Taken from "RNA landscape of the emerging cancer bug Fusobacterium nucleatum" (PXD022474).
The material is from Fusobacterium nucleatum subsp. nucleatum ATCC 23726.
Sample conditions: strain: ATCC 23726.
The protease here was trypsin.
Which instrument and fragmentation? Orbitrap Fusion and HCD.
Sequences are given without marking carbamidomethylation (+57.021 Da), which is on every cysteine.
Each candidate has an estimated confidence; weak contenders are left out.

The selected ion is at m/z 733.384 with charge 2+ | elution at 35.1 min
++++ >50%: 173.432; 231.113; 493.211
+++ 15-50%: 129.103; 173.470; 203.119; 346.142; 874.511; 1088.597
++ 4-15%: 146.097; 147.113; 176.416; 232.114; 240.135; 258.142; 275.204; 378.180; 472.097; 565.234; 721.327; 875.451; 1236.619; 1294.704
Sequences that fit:
1. (+26.02)-FGFDVEILDEKK (90%)
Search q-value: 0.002
Species: Fusobacterium nucleatum
Observed mass: 1464.753 Da
Stretches of unproven order: F1-G2, V5-E6, I7-E10
Annotated peaks:
ion	m/z
y1-H2O	129.103
a1	146.097
y1	147.113
a2	203.119
b2	231.113
b2 M+1	232.114
y2	275.204
b3	378.180
b4	493.211
b6	721.327
y9	1088.597